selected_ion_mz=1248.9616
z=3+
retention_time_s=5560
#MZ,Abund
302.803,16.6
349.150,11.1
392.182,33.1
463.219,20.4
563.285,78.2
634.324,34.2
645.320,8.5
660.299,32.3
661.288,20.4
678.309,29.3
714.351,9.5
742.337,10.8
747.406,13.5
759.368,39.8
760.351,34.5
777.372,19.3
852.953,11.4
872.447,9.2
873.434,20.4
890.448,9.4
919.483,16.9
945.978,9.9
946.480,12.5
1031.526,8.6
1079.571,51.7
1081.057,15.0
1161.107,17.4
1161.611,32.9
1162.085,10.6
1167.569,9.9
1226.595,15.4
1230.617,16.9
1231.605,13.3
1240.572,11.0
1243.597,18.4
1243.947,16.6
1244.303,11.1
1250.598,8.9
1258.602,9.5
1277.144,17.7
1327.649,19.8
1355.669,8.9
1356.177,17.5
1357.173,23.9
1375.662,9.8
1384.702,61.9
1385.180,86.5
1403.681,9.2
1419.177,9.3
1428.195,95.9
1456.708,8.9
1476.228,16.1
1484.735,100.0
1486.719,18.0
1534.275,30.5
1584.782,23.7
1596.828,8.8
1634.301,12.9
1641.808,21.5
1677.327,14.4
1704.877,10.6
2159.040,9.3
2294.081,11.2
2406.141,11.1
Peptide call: DLYANTVLSGGTTMYPGIADRMQKEITALAPSTMK
Certainty: 50%
Also possible: DLYANTVLSGGTTMYPGLADRMQKEITALAPSTMK (prob. 50%)
Observed mass: 3743.863 Da
Peak identities for the first candidate:
349.150  int YAN
392.182  b3
463.219  b4
563.285  y5
634.324  y6
660.299  b6-18
661.288  b6-17
678.309  b6
747.406  y7
759.368  b7-18
760.351  b7-17
777.372  b7
852.953  y15^2
872.447  b8-18
873.434  b8-17
890.448  b8
919.483  y9
945.978  y17^2
946.480  y17^2+i
1079.571  y20^2
1161.107  y21^2
1161.611  y11
1226.595  y22^2
1277.144  y23^2
1327.649  y24^2
1356.177  y25^2
1357.173  b25^2
1375.662  y26-18^2
1384.702  y26^2
1419.177  y27-18^2
1428.195  y27^2
1476.228  y28-17^2
1484.735  y28^2
1534.275  y29^2
1584.782  y30^2
1641.808  y31^2
1677.327  y32^2
1704.877  y15

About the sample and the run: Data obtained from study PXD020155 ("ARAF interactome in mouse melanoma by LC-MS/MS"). The sample derives from Mus musculus. The sample: strain: NRAS-mutated mouse melanoma cells; material: cultured melanoma cells; medium: HAM F-12 with 10% fetal bovine serum; extract: anti-ARAF immunoprecipitation, on-bead tryptic digest. Digestion was done with trypsin. Data were collected with HCD fragmentation on Q Exactive HF-X.